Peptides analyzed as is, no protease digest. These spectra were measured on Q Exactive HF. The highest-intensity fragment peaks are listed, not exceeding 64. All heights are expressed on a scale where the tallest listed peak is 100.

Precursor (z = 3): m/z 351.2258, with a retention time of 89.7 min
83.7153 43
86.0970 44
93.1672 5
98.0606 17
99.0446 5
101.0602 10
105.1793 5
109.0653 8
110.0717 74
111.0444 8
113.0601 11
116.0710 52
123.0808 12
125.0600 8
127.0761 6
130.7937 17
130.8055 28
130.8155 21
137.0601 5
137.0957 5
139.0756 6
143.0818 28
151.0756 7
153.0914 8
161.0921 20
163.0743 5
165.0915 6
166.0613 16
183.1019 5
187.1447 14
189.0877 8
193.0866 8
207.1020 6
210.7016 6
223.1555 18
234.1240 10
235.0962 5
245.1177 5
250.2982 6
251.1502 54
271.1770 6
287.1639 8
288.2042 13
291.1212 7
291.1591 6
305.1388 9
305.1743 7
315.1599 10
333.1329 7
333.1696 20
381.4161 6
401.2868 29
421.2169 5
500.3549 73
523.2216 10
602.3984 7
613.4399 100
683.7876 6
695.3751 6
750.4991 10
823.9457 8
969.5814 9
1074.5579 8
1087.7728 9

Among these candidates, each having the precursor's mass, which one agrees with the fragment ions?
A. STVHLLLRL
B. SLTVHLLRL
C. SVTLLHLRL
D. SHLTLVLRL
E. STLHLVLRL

Best fit: E
Match counts for b and y ions: 3 for A, 3 for B, 2 for C, 4 for D and 6 for E.

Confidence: 99%
Identified fragments: 86.0970 -> imm. L/I, 110.0717 -> imm. H, 161.0921 -> a2, 189.0877 -> b2, 271.1770 -> y2-NH3, 288.2042 -> y2, 401.2868 -> y3, 421.2169 -> b4-H2O, 500.3549 -> y4, 613.4399 -> y5, 750.4991 -> y6